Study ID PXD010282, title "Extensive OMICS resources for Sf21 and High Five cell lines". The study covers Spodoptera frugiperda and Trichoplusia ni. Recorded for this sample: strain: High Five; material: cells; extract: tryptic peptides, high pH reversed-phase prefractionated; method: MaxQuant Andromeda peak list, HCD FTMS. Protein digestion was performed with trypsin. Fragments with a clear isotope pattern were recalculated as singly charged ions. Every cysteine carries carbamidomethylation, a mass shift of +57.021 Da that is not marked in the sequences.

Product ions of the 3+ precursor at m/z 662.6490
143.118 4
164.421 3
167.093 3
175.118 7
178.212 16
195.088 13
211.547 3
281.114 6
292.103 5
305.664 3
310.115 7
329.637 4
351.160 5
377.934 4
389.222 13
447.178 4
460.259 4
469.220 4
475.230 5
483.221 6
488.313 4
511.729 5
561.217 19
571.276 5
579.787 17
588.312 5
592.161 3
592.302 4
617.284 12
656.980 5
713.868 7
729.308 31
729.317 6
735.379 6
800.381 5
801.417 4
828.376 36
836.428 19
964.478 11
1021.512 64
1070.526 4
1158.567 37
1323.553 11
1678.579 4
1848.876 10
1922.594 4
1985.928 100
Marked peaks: 175.118 = y1, 475.230 = y4, 588.312 = y5, 735.379 = y6, 836.428 = y7, 964.478 = y8, 1021.512 = y9, 1158.567 = y10, 579.787 = y10++, 1848.876 = y17, 195.088 = b2, 310.115 = b3, 447.178 = b4, 561.217 = b5, 281.114 = b5++, 329.637 = b6++, 729.308 = b7, 828.376 = b8, 483.221 = b9++, 511.729 = b10++, 292.103 = b3-H2O, 617.284 = b12-H2O++, 167.093 = a2, 800.381 = a8, 656.980 = precursor-NH3+++, 1985.928 = precursor
Best candidate: HGDHNPAVHGQTFLANDR [secure]
Calculated monoisotopic mass: 1984.9252 Da; Precursor mass error: -0.0 ppm; Explained intensity: 80%; Backbone bonds with an ion: 15 of 17; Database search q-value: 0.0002; Stretches of unproven order: A15-D17